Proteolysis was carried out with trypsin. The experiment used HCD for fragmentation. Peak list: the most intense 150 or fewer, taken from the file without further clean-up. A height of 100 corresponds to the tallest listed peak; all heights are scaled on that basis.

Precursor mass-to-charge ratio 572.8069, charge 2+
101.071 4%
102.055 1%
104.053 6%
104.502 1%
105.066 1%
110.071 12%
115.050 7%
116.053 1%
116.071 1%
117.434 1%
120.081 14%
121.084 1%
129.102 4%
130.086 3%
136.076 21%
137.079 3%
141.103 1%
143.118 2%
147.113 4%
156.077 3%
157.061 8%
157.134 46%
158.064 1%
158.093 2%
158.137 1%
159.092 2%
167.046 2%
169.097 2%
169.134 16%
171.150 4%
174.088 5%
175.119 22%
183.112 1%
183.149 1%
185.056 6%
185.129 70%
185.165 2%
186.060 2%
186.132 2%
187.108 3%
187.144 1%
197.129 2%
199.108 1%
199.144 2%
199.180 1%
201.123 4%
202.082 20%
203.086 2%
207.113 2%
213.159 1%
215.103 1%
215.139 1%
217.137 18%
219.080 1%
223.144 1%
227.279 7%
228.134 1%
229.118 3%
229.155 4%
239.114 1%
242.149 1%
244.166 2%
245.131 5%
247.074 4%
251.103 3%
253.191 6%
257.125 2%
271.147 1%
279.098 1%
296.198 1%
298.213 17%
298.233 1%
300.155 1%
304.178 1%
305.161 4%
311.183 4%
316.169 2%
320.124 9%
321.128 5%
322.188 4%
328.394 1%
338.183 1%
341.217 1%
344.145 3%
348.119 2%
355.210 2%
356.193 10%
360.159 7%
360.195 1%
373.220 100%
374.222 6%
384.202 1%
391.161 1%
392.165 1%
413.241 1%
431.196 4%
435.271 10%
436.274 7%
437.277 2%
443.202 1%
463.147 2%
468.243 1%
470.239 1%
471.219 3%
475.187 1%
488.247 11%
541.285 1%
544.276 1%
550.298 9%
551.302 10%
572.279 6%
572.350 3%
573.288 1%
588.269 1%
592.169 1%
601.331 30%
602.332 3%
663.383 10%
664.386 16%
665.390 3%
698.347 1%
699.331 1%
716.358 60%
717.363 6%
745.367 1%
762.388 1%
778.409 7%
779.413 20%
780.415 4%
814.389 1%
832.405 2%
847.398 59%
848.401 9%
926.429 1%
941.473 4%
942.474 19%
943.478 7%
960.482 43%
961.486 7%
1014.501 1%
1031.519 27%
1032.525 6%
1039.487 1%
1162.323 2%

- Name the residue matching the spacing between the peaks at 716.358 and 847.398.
  Taking the difference yields 131.040, in agreement with methionine (M), residue mass 131.040.

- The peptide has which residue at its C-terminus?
  Arginine, i.e. R.

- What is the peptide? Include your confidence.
  IALMDIDPTR (very high)

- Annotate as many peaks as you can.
  y1+ 175.119 | y3+ 373.220 | y4+ 488.247 | y5+ 601.331 | y6+ 716.358 | y7+ 847.398 | y8+ 960.482 | y9+ 1031.519 | b2+ 185.129 | b3+ 298.213 | b5+ 544.276 | y1-NH3+ 158.093 | y3-H2O+ 355.210 | y3-NH3+ 356.193 | y4-H2O+ 470.239 | y4-NH3+ 471.219 | y6-H2O+ 698.347 | y6-NH3+ 699.331 | y8-H2O+ 942.474 | y9-NH3+ 1014.501 | a2+ 157.134 | internal PT 199.108 | internal DI-CO 201.123 | internal LM-CO 217.137 | internal MD-CO 219.080 | internal DI 229.118 | internal LM 245.131 | internal MD 247.074 | internal ALM 316.169 | internal DID 344.145 | internal LMD 360.159 | internal ALMD 431.196 | internal MDID 475.187 | M immonium 104.053 | a2+ iso1 158.137 | b2+ iso1 186.132 | y3+ iso1 374.222 | y5+ iso1 602.332 | y6+ iso1 717.363 | y7+ iso1 848.401 | y8-H2O+ iso1 943.478 | y8+ iso1 961.486 | y9+ iso1 1032.525